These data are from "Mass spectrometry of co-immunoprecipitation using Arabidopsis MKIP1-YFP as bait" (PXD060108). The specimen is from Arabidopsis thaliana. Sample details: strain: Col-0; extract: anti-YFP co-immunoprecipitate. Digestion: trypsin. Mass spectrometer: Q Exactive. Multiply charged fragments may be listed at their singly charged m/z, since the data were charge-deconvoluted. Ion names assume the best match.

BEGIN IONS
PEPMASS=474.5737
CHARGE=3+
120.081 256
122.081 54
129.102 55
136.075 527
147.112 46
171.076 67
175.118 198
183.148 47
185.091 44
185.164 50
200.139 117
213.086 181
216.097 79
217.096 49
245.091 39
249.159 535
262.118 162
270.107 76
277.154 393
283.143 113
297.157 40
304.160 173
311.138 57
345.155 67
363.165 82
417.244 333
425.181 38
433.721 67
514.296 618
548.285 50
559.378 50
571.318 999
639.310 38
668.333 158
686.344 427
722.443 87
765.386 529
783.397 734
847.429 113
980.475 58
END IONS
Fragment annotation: y1 +R 175.12, y2 +E 304.16, y3 +L 417.24, y4 +P 514.30, y5 +G 571.32, y6 +D 686.34, y7 +P 783.40, b2 +LY 277.15, b5 +FNT 639.31, y6-H2O 668.33, y7-H2O 765.39, y8-H2O^2 433.72, y9-H2O 980.48, a2 249.16, internal-PD-CO 185.09, internal-PD 213.09, internal-NT 216.10, internal-FN 262.12, internal-PDG 270.11, internal-YF-CO 283.14, internal-YF 311.14, internal-FNT-H2O 345.16, internal-FNT 363.17, internal-YFN 425.18, immonium F 120.08, immonium Y 136.08
Proposed peptide: LYFNTPDGPLER (confidence 0.99)
Elemental formula: C65H96N16O20
Calculated mass: 1420.6987 Da
Error: +0.4 ppm
Intensity explained: 89%
Cleavages seen: 8 of 11
Precursor neutral mass: 1420.699 Da
Residues whose order the peaks leave open: L1-Y2, F3-T5